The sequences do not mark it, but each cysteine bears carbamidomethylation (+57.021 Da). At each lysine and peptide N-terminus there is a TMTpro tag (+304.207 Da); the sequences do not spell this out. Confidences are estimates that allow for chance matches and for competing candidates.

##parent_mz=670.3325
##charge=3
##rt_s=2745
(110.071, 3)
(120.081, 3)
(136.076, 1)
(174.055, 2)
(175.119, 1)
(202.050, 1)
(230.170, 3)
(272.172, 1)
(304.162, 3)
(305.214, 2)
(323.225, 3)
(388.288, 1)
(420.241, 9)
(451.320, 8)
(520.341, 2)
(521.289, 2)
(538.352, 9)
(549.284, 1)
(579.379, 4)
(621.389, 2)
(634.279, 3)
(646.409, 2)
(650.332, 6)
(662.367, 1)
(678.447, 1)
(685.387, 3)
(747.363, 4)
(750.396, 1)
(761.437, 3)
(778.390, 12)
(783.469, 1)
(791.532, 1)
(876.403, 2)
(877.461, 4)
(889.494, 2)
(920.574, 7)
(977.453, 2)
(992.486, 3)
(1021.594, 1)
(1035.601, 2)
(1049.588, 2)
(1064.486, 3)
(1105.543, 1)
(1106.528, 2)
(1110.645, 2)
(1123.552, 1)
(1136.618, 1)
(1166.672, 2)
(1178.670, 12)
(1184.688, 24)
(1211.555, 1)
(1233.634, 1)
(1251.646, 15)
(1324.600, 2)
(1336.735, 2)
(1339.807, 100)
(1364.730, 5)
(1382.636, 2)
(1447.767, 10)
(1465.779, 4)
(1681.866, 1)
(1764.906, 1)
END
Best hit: DTEQVDNW[Dioxidation]M[Oxidation]SK (prob. 90%)
Elemental formula: C72[13C]14H135N17[15N]4O31S; Precursor mass error: +2.6 ppm; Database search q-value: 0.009; Neutral mass: 2007.976 Da; Order not fixed by the main ion series: none
Fragment assignments: [(451.320, "y1"), (538.352, "y2"), (685.387, "y3"), (420.241, "b1"), (521.289, "b2"), (650.332, "b3"), (778.390, "b4"), (877.461, "b5"), (992.486, "b6"), (1106.528, "b7"), (1324.600, "b8"), (520.341, "y2-H2O"), (621.389, "y3-CH4SO"), (750.396, "a4"), (305.214, "intact tag")]

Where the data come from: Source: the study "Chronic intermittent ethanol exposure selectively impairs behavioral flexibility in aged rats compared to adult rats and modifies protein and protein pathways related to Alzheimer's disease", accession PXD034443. Species: Rattus norvegicus. Conditions of this sample: material: hippocampus; time: young adult (8 weeks old at start); tmt mix: ethanol gavage and water gavage rats; fraction: 20. enzyme=trypsin. Instrument used: Q Exactive HF.